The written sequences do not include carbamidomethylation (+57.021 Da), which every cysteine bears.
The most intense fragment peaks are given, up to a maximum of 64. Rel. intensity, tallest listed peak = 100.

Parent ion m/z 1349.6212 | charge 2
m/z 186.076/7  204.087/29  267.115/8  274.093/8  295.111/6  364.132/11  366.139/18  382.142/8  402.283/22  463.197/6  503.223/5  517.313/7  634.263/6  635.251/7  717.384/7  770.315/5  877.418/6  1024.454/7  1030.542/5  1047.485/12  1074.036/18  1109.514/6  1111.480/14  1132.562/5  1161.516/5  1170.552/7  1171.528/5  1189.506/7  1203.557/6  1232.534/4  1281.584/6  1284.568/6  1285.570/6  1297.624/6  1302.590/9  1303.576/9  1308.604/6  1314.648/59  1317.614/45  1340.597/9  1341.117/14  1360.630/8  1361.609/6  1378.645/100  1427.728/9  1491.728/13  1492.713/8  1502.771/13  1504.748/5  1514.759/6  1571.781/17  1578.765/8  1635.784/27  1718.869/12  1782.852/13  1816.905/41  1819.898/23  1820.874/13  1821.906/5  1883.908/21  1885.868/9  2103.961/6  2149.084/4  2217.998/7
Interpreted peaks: 402.28 y3 +RVK; 517.31 y4 +D; 717.38 y6 +AE; 877.42 y7 +C; 1024.45 y8 +M(+15.99); 1111.48 y9 +S; 1281.58 y11 +GL; 1378.65 y12 +P; 1491.73 y13 +L; 1578.77 y14 +S; 1635.78 y15 +G; 1782.85 y16 +F; 1883.91 y17 +T; 2103.96 y19 +GY; 2218.00 y20 +N; 1109.51 y20^2; 295.11 b2 +MY; 382.14 b3 +S; 1047.49 y9-CH4SO; 1314.65 y12-CH4SO; 1360.63 y12-H2O; 1361.61 y12-NH3; 1427.73 y13-CH4SO; 1514.76 y14-CH4SO; 1571.78 y15-CH4SO; 1819.90 y17-CH4SO; 364.13 b3-H2O; 463.20 b4-H2O; 634.26 b6-H2O; 635.25 b6-NH3; 1189.51 b11-H2O; 1302.59 b12-H2O; 1303.58 b12-NH3; 267.12 a2; 1317.61 parent-CH4SO^2; 1340.60 parent-H2O^2; 1341.12 parent-NH3^2
Candidate sequences:
1. MYSVNGYTFGSLPGLSM(+15.99)CAEDRVK: confident, 99%
Mods: oxidation on M17
Chemical formula: C116H180N30O38S3
Precursor error: +1.5 ppm
Explained intensity: 68%
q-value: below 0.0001
Protein match: Ceruloplasmin (CP, P00450)
Location: 259-282
Order taken from the database: M1-Y2, G6-Y7, G14-L15, A19-E20, R22-K24

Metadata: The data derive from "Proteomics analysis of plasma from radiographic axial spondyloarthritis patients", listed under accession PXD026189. The origin of the sample is Homo sapiens. Sample conditions: material: depleted plasma; treatment: adalimumab; clinical group: axial spondyloarthritis, non-responder. Cleavage enzyme: trypsin. MS instrument: Q Exactive HF.